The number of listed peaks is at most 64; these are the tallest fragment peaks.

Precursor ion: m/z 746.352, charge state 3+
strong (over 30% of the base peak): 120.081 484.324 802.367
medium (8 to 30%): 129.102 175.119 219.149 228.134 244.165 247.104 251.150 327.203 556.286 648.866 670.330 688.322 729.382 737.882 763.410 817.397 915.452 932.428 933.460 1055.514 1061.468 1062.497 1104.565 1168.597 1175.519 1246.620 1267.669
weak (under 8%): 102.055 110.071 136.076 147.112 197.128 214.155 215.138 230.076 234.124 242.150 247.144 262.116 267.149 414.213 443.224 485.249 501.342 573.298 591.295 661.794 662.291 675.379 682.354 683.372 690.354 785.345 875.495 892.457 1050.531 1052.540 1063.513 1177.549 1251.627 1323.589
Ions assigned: 102.055 -> immonium E; 110.071 -> immonium H; 120.081 -> immonium F; 129.102 -> y1-H2O; 136.076 -> immonium Y; 147.112 -> y1; 234.124 -> b4-H2O^2; 244.165 -> y2; 251.150 -> b2; 414.213 -> b3; 485.249 -> b4; 556.286 -> b5; 573.298 -> y5; 661.794 -> b11^2; 662.291 -> b11^2 isotope; 670.330 -> b6; 688.322 -> y6; 785.345 -> y7-NH3; 802.367 -> y7; 817.397 -> b7; 915.452 -> y8; 932.428 -> b8; 1061.468 -> b9; 1175.519 -> b10
Peptide candidates: {"HLYAANFDENFLNDQSNPK": 0.90}
Elemental formula: C99H141N27O33; Share of listed intensity explained: 43%; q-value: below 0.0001; Measured neutral mass: 2236.034 Da; Residues whose order the peaks leave open: H1-L2, Q15-N17

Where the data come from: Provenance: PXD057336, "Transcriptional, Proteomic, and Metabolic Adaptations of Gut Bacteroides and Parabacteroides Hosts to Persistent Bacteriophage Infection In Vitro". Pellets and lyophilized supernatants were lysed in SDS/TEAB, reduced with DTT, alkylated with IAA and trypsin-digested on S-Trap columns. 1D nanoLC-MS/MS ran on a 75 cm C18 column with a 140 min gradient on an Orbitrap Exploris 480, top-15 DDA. The enzyme used for digestion was trypsin. Fragmentation was carried out by HCD, with Orbitrap Exploris 480 as the instrument.